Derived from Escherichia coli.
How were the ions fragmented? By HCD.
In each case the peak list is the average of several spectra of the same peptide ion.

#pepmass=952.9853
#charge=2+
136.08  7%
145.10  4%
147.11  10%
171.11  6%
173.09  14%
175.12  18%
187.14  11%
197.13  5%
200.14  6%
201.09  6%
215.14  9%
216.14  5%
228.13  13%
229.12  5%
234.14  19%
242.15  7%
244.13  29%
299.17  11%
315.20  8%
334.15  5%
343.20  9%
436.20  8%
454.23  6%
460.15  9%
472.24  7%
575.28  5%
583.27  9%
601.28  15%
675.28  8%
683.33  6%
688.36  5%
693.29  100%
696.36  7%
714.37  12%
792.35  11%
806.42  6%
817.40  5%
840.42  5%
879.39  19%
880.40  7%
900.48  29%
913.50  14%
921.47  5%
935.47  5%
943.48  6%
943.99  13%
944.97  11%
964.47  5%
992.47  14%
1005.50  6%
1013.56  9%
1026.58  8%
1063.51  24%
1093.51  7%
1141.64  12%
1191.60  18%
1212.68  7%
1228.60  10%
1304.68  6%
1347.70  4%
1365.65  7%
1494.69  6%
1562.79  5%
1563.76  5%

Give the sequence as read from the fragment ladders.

At charge 2+, a precursor m/z of 952.9853 gives a neutral mass of 1903.956 Da.

y ladder from the C-terminus, baseline water + proton = 19.018:
y1 147.11: +128.09 = K
y2 234.14: +87.03 = S
y4 436.20: +202.06 = maybe A + M, or C + V, or D + S; order not shown
y6 693.29: +257.09 = maybe E + Q; order not shown
y7 792.35: +99.06 = V
y8 879.39: +87.04 = S
y9 992.47: +113.08 = L/I
y10 1063.51: +71.04 = A
y11 1191.60: +128.09 = K
y12 1304.68: +113.08 = L/I
MH+ minus the last y ion: 600.28 = a gap, left open

b series, reading in from the N-terminus, initial value a proton (1.007):
b2 173.09: +172.08 = maybe A + T; order not shown
b3 244.13: +71.04 = A
b4 343.20: +99.07 = V
b5 472.24: +129.04 = E
b6 601.28: +129.04 = E
b7 714.37: +113.09 = L/I
b9 913.50: +199.13 = maybe A + K; order not shown
b10 1026.58: +113.08 = L/I
b12 1212.68: +186.10 = maybe S + V; order not shown

The steps fix [172.08 Da]AVEELKALSV[257.09 Da][202.06 Da]SK, where a mass stands for residues that they leave open. L is written for L/I.

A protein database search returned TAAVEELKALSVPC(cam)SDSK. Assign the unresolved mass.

TA weighs 172.085, for the gap of 172.08.
PC(cam) weighs 257.083, for the gap of 257.09.
SD weighs 202.059, for the gap of 202.06.
Whole peptide: calculated 1903.956 Da, measured 1903.956.

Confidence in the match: confident
Assigned peaks: 693.29 y6, 244.13 b3, 1063.51 y10, 234.14 y2, 879.39 y8, 1191.60 y11, 601.28 b6, 173.09 b2, 992.47 y9, 913.50 b9, 943.99 p-18(2+), 714.37 b7, 792.35 y7, 147.11 y1, 583.27 b6-18, 460.15 PC(cam)SD internal, 343.20 b4, 436.20 y4, 675.28 y6-18, 315.20 a4, 1026.58 b10, 696.36 b7-18, 242.15 AAV internal, 472.24 b5, 1212.68 b12, 880.40 y8 isotope, 200.14 KA internal, 1304.68 y12, 171.11 AV internal, 454.23 b5-18, 197.13 VP internal, 216.14 a3, 229.12 VE internal, 145.10 a2